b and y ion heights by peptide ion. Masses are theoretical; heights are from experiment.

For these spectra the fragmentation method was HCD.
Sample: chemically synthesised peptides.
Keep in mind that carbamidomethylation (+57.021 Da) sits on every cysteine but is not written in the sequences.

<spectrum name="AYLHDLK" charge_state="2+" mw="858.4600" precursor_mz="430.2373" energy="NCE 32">
<mz_values>147.113 235.108 256.645 260.197 313.187 375.224 394.719 485.251 512.283 600.278 625.367 713.362 788.430</mz_values>
<intensity_values>562 542 120 833 181 548 162 83 892 357 1000 25 190</intensity_values>
<assignment>"y1" "b2" "y4++" "y2" "y5++" "y3" "y6++" "b4" "y4" "b5" "y5" "b6" "y6"</assignment>
</spectrum>

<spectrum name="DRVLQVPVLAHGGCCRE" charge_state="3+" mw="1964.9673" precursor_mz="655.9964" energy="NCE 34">
<mz_values>148.060 272.135 306.677 356.211 404.737 438.166 454.272 473.685 484.288 510.814 530.227 612.346 628.287 677.821 681.244 711.415 738.266 875.325 907.536 946.362 1020.620 1059.446 1091.657 1158.514 1255.567</mz_values>
<intensity_values>293 33 118 172 219 632 43 170 100 29 125 371 137 92 125 724 1000 521 393 313 116 151 287 43 64</intensity_values>
<assignment>"y1" "b2" "b5++" "b6++" "b7++" "y7++" "b8++" "y8++" "b4" "b9++" "y9++" "b5" "y11++" "y12++" "y5" "b6" "y6" "y7" "b8" "y8" "b9" "y9" "b10" "y10" "y11"</assignment>
</spectrum>

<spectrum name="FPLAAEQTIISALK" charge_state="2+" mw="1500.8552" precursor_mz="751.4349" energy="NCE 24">
<mz_values>147.113 245.128 260.197 331.234 358.213 418.266 429.250 500.287 531.350 629.329 677.901 873.540 971.520 1002.583 1073.620 1144.657 1257.741</mz_values>
<intensity_values>229 326 94 69 314 210 297 163 133 107 1000 131 110 377 568 613 333</intensity_values>
<assignment>"y1" "b2" "y2" "y3" "b3" "y4" "b4" "b5" "y5" "b6" "y13++" "y8" "b9" "y9" "y10" "y11" "y12"</assignment>
</spectrum>